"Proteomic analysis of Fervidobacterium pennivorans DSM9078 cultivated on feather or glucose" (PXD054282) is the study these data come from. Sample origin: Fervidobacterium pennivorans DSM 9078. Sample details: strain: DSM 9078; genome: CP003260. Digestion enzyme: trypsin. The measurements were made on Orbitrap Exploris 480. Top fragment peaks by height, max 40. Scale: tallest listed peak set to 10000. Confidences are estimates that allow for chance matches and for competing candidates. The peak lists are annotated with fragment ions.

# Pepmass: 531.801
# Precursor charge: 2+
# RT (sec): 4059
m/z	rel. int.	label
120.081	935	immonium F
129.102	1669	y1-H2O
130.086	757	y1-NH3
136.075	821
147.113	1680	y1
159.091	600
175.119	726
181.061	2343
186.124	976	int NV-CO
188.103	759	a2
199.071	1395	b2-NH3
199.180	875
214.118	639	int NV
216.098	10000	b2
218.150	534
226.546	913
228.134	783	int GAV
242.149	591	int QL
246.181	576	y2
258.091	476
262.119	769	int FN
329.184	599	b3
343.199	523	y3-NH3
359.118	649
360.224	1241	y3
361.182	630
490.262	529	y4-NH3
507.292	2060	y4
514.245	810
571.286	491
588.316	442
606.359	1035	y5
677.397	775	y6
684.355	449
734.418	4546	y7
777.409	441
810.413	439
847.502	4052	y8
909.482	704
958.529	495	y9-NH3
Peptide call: SQLGAVFNVK
Confidence: high, 99%
Mods: none | Formula: C48H79N13O14 | Theoretical neutral mass: 1061.5869 Da | Explained intensity: 75% | Cleavages seen: 8 of 9 | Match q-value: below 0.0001 | Neutral mass: 1061.587 Da | Peptide ends: one end was not made by the enzyme | Stretches of unproven order: S1-Q2